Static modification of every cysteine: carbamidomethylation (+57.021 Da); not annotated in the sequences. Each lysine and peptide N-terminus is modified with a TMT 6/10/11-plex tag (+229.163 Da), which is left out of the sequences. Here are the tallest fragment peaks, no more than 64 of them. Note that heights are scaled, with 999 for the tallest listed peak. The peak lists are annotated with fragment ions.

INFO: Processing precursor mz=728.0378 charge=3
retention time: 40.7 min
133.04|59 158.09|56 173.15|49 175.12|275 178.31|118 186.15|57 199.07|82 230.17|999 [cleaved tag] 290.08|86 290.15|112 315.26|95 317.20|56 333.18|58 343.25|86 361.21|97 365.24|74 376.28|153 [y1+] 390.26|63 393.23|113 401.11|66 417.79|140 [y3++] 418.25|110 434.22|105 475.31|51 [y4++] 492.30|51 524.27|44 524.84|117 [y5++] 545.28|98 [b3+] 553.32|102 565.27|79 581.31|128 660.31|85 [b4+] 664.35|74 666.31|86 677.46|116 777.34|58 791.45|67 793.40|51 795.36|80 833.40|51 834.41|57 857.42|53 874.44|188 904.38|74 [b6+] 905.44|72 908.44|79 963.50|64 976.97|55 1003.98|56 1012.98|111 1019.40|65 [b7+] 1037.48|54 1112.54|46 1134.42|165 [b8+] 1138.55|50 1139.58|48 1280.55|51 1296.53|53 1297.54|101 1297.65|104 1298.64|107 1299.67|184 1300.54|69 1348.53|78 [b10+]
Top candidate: AEDDEDDDVDTKK (confidence 0.99)
Mods: only the fixed ones
Chemical formula: C82[13C]12H151N18[15N]3O37
Explained intensity: 31%
Neutral mass: 2181.092 Da
Termini: one end was not made by the enzyme
Order not shown by the fragments: A1-D3, E5-D6, T11-K12

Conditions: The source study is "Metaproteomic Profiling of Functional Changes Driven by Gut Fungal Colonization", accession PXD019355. The sample analysed here came from Mus musculus. Conditions of this sample: material: jejunal tissue. The peptides come from proteins digested with trypsin. Mass spectrometer: Orbitrap Fusion Lumos. Fragmentation method: HCD.